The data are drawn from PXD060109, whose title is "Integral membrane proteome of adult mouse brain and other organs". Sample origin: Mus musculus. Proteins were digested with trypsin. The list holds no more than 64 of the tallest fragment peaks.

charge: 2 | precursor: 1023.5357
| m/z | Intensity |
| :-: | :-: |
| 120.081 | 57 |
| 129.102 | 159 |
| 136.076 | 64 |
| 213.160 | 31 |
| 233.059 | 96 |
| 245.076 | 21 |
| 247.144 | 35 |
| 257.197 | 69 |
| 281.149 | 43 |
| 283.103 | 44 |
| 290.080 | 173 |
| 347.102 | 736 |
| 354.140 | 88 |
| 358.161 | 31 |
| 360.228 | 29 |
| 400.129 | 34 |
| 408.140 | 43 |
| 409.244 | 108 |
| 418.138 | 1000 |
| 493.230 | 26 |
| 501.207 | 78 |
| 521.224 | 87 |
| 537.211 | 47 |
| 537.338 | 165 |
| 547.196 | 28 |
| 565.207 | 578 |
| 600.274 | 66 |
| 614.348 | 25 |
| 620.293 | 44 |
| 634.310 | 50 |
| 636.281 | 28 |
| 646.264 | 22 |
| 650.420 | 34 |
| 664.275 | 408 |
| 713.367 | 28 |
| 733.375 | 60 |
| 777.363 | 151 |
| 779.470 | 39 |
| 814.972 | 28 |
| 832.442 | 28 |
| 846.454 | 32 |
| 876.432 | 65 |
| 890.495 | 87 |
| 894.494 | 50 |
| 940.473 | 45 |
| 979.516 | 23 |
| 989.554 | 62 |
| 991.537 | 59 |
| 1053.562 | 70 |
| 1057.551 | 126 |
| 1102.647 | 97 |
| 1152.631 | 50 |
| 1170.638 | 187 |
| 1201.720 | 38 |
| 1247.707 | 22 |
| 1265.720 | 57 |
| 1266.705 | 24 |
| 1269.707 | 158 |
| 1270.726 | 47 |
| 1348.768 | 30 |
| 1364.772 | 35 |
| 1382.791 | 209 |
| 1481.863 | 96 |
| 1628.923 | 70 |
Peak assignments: 281.149 = y2 +YV | 409.244 = y3 +K | 537.338 = y4 +K | 650.420 = y5 +I | 779.470 = y6 +E | 894.494 = y7 +D | 1057.551 = y8 +Y | 1170.638 = y9 +L | 1269.707 = y10 +V | 1382.791 = y11 +L | 1481.863 = y12 +V | 1628.923 = y13 +F | 814.972 = y13++ | 233.059 = b2 +(fo)-GM(ox) | 290.080 = b3 +G | 347.102 = b4 +G | 418.138 = b5 +A | 565.207 = b6 +F | 664.275 = b7 +V | 777.363 = b8 +L | 876.432 = b9 +V | 1152.631 = y9-H2O | 1364.772 = y11-H2O | 283.103 = b4-CH4SO | 354.140 = b5-CH4SO | 400.129 = b5-H2O | 501.207 = b6-CH4SO | 547.196 = b6-H2O | 600.274 = b7-CH4SO | 646.264 = b7-H2O | 537.211 = a6 | 636.281 = a7 | 991.537 = parent-CH4SO++ | 213.160 = int VL | 245.076 = int DE | 247.144 = int FV | 257.197 = int KK | 358.161 = int DEI | 360.228 = int FVL | 408.140 = int YDE | 521.224 = int LYDE | 120.081 = immonium F | 136.076 = immonium Y
Candidate: (fo)-GM(ox)GGAFVLVLYDEIKKYV - 90%
Formula: C96H148N20O27S; Explained intensity: 84%; Bonds covered: 15 of 17; From protein: ADP/ATP translocase 1 (Slc25a4, P48962); Location: 281-298; Taxon: Mus musculus